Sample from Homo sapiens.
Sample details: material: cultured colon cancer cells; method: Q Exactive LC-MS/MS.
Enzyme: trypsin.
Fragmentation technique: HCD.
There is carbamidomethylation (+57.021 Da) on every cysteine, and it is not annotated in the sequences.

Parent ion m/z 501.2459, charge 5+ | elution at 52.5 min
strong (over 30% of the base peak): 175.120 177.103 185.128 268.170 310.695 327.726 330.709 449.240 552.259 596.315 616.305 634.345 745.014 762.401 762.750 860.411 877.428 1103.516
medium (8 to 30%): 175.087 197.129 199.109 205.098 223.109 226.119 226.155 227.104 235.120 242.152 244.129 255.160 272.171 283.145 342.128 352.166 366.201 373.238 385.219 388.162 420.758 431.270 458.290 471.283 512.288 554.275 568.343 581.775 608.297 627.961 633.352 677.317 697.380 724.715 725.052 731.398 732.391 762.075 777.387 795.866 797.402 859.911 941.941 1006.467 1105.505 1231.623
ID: VGLGFFYKDEDKPEDEMAQKR - very high
PTMs: none; Share of listed intensity explained: 34%; Backbone bonds with an ion: 12 of 20; Protein: Calmodulin-regulated spectrin-associated protein 3 (CAMSAP3, Q9P1Y5); Protein positions: 883-903; Protein's organism: Homo sapiens; Precursor neutral mass: 2501.193 Da; Order taken from the database: V1-L3, G4-F6, D9-D11, M17-A18, Q19-K20
Assignments: 175.120 is y1; 431.270 is y3; 633.352 is y5; 762.401 is y6; 877.428 is y7; 1006.467 is y8; 1103.516 is y9; 552.259 is y9 2+; 1231.623 is y10; 616.305 is y10 2+; 795.866 is y13 2+; 859.911 is y14 2+; 627.961 is y15 3+; 745.014 is y18 3+; 342.128 is internal PED; 352.166 is internal GFF; 860.411 is y14 2+ iso1